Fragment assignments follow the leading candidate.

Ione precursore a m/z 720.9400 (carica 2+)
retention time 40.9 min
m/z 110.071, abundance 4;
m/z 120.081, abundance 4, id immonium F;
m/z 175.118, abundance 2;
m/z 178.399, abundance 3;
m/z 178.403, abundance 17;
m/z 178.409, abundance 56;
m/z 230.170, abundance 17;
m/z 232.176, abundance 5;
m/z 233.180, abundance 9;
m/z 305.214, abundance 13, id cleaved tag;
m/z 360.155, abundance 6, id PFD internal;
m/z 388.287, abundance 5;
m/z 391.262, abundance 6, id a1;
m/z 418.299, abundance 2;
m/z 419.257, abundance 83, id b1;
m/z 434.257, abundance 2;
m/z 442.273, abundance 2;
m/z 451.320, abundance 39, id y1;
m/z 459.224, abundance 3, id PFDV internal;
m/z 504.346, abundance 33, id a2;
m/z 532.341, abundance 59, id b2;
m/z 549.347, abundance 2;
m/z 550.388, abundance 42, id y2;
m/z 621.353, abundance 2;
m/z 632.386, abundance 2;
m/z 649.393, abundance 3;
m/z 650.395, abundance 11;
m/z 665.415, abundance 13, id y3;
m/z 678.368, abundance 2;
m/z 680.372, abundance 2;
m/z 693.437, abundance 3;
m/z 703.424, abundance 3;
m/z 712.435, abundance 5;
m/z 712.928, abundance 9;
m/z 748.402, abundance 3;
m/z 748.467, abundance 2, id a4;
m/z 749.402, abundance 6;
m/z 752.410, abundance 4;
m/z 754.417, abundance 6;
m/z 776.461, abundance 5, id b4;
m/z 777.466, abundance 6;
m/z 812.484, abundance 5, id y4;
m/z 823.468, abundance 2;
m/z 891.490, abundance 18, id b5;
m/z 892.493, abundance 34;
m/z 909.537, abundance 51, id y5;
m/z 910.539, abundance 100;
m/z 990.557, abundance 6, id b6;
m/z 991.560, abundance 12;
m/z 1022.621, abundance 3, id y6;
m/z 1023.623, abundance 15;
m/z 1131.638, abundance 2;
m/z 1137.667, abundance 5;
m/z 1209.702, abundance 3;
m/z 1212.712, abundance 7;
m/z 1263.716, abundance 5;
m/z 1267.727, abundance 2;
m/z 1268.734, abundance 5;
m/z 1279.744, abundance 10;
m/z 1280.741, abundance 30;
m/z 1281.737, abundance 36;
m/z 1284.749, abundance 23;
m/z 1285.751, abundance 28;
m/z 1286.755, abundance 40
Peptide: [+304.2071]-NIPFDVK[+304.2071] 99%
Mods: a TMTpro tag on the N-terminus and a TMTpro tag on K7
Elemental formula: C55[13C]14H111N11[15N]4O17
Mass error: +1.5 ppm
Bonds covered: 6 of 6
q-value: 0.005
Protein: Heterogeneous nuclear ribonucleoprotein M (HNRNPM, P52272)
Species: Homo sapiens
Measured neutral mass: 1439.865 Da

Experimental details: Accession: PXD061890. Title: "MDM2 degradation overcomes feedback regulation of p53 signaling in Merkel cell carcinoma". In terms of species, the sample is from Homo sapiens. Proteins were cut into peptides with trypsin. Which instrument and fragmentation? Orbitrap Fusion Lumos and HCD.